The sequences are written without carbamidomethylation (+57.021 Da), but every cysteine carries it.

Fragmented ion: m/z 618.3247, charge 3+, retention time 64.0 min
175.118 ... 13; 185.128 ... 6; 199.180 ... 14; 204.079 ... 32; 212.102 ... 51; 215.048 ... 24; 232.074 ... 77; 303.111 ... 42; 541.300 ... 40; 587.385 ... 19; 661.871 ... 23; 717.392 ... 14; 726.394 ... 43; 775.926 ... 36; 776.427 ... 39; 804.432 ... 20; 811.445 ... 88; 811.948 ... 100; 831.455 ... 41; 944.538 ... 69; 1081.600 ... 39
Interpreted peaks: y1 (175.118), y5 (587.385), y7 (831.455), y8 (944.538), y9 (1081.600), y9^2+ (541.300), y12^2+ (661.871), y13^2+ (726.394), y14^2+ (775.926), y15^2+ (811.445), b2 (232.074), b3 (303.111), y13-18^2+ (717.392), a2 (204.079), int AL (185.128), y14^2+ isotope (776.427), y15^2+ isotope (811.948)
Ranked matches:
1. ACAVEGALHLEDILVSR, probability 99%
Elemental formula: C79H133N23O26S
Calculated monoisotopic mass: 1851.9513 Da
Precursor mass error: +0.5 ppm
Bonds covered: 9 of 16
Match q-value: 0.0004
Measured neutral mass: 1851.952 Da
Order not shown by the fragments: A1-C2, G6-L8, E11-D12, I13-S16

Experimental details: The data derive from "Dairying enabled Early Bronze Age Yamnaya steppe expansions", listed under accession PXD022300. Sample conditions: organism: Homo sapiens; material: dental calculus (ancient). Enzyme: trypsin. The instrument was Q Exactive HF.